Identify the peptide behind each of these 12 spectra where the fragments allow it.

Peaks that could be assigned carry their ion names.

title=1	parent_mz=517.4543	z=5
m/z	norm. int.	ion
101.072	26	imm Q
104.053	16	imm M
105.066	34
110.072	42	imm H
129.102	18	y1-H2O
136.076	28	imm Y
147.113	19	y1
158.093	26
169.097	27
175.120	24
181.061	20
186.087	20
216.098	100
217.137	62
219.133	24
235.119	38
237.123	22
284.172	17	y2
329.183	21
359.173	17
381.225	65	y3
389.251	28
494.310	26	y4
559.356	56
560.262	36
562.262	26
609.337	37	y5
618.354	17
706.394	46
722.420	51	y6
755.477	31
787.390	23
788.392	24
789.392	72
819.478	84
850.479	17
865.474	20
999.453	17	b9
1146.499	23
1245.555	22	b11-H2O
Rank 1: RGMM(ox)T(-h2o)TVHSYTNDQQILDLPHK
Reliability: 0.10
Runners-up: RGMM(ox)TT(-h2o)VHSYTNDQQILDLPHK (confidence 0.10); RGMM(ox)TTVHSYT(-h2o)NDQQILDLPHK (confidence 0.05); RGM(ox)MT(-h2o)TVHSYTNDQQILDLPHK (confidence 0.05)
Too few site-determining ions to place the modification firmly.

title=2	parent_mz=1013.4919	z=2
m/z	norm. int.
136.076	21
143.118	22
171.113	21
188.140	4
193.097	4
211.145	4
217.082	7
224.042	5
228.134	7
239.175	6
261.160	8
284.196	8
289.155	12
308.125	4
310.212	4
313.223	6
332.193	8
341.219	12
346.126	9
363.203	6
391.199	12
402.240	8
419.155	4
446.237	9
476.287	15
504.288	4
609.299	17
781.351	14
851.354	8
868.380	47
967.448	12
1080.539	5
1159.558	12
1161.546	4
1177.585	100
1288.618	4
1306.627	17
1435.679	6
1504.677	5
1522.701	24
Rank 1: no reliable match

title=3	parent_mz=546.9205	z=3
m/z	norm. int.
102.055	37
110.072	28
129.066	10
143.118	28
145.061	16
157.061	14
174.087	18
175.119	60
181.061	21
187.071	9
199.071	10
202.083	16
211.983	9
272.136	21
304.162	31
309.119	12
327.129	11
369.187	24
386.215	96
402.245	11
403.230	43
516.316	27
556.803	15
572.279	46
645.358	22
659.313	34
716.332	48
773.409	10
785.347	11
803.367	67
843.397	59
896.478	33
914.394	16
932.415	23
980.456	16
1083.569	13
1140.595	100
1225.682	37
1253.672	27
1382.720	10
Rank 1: none found

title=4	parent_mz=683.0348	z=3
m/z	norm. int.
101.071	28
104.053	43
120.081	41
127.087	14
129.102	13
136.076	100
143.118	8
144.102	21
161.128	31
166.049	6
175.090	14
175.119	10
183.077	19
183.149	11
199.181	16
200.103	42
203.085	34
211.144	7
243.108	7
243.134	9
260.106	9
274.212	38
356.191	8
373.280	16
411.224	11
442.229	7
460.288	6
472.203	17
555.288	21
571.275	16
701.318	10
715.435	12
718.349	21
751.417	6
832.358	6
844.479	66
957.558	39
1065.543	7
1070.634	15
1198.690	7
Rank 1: no peptide assigned

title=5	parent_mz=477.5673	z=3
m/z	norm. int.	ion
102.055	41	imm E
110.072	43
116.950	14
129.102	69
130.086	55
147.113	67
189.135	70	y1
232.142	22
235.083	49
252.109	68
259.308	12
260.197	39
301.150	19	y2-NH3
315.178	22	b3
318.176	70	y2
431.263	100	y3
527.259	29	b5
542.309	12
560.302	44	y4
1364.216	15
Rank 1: GTRPDTNEEIER(me)
Reliability: 0.80
Runners-up: GTRPDTNEEIE(me)R (confidence 0.10)
Too few site-determining ions to place the modification firmly.

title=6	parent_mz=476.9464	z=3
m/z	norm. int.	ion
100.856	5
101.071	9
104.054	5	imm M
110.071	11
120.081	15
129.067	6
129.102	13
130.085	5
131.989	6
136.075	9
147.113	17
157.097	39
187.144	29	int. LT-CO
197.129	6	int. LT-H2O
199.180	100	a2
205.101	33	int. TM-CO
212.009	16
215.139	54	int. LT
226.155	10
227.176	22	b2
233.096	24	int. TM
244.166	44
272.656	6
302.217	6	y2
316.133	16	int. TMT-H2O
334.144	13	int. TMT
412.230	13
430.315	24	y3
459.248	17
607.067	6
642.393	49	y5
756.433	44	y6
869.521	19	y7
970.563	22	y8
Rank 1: ILTMTINPDKIR(me)
Reliability: 0.80
Runners-up: ILTMTINPDK(me)IR (confidence 0.05)
Too few site-determining ions to place the modification firmly.

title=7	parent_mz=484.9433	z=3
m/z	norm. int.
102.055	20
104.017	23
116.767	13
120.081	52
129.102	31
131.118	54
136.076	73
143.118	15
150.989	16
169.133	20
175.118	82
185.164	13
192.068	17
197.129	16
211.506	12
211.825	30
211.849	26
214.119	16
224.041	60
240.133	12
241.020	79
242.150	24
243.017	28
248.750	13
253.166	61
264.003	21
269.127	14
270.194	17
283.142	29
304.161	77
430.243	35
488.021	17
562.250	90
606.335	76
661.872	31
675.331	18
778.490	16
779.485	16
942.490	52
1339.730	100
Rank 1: no peptide assigned

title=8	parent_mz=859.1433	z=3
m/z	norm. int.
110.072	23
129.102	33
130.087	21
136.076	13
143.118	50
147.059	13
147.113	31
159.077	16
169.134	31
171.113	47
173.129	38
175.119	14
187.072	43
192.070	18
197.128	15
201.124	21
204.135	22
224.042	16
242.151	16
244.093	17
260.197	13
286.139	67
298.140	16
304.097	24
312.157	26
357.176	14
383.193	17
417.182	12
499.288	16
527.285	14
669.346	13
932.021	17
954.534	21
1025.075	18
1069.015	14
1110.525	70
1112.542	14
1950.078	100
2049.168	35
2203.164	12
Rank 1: no peptide assigned

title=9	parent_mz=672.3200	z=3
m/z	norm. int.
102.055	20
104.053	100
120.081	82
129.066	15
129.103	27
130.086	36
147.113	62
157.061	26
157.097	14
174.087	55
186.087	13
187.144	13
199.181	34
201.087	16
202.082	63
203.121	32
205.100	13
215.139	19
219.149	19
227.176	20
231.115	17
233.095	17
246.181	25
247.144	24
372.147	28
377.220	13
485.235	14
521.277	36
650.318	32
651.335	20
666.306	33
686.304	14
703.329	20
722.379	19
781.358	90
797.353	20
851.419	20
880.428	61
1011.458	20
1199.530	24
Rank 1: no reliable match

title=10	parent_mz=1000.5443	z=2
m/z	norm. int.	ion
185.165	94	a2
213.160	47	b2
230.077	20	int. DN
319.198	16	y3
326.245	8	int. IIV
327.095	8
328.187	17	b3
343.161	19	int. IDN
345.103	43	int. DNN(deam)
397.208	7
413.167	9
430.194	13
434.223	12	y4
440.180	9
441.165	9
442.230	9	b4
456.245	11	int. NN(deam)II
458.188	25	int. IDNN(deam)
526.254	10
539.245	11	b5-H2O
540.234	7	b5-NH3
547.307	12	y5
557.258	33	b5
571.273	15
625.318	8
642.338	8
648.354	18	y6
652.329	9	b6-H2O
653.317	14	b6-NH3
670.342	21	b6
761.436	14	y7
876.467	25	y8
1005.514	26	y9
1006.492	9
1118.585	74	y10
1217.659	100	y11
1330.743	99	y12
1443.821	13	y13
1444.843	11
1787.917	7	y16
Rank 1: VIDNN(deam)IIVLEDLTLDTAK
Reliability: 0.85
Runners-up: VIDN(deam)NIIVLEDLTLDTAK (confidence 0.15)
Too few site-determining ions to place the modification firmly.
Modifications: deamidation on N5
Formula: C88H150N20O32

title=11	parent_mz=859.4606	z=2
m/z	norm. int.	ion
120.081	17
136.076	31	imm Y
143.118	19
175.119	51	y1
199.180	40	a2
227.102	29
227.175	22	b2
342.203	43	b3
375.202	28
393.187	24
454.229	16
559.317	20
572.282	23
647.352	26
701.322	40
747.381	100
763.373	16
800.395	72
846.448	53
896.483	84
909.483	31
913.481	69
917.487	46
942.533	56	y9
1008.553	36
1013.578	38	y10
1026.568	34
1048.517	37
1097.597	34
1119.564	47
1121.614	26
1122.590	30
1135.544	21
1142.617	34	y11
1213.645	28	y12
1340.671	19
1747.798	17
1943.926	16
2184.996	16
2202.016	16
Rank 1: LLDYAEAGD(me)NIGALLR
Reliability: 0.40
Runners-up: -

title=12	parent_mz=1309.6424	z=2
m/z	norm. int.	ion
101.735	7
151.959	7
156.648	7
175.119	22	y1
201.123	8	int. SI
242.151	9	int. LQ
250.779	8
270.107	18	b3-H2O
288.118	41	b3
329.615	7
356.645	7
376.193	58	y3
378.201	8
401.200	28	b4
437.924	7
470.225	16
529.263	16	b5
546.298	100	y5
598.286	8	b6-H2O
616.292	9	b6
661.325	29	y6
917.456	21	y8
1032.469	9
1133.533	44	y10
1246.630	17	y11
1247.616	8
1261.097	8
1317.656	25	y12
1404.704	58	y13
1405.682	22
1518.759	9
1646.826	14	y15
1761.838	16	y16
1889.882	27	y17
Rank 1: ATDLQSIQDEISALTDE(me)IDGISNR
Reliability: 0.85
Runners-up: -
Modifications: methylation on E17
Formula: C108H180N30O45

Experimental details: Organism: Bacillus subtilis subsp. subtilis str. 168. Digest: trypsin. Source instrument: Q Exactive.